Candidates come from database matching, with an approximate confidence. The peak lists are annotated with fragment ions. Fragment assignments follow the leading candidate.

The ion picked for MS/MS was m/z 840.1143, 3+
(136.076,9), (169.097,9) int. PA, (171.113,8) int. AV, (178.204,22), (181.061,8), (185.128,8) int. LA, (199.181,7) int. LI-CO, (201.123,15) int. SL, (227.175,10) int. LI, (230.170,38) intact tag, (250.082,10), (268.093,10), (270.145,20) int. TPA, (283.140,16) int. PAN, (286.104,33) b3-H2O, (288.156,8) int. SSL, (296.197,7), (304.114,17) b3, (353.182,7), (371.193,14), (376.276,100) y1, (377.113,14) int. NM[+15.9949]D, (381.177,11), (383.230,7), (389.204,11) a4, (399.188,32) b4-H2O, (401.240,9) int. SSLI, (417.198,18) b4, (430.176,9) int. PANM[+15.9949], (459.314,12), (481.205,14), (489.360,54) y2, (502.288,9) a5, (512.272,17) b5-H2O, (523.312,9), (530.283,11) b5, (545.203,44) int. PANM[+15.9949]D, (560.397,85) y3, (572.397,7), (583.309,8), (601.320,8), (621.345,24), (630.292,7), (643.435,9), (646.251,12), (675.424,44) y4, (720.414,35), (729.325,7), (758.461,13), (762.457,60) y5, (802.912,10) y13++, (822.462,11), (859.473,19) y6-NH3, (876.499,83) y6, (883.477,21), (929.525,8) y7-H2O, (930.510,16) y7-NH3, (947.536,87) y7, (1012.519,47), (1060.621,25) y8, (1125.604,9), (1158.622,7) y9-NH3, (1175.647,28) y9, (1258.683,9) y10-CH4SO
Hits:
#1 ESSLILAVTPANM[+15.9949]DLANSDALK[+229.1629] (0.90)
#2 ESSLILAVTP[+15.9949]ANMDLANSDALK[+229.1629] (0.05)
Positional isomers that this scan does not fully resolve.
Elemental formula: C105[13C]4H185N26[15N]O38S
Bonds covered: 13 of 21
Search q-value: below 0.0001
Observed mass: 2517.321 Da

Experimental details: Organism(s): Mus musculus. Cleavage enzyme: trypsin. The spectra come from Orbitrap Fusion Lumos, and fragmentation was by HCD.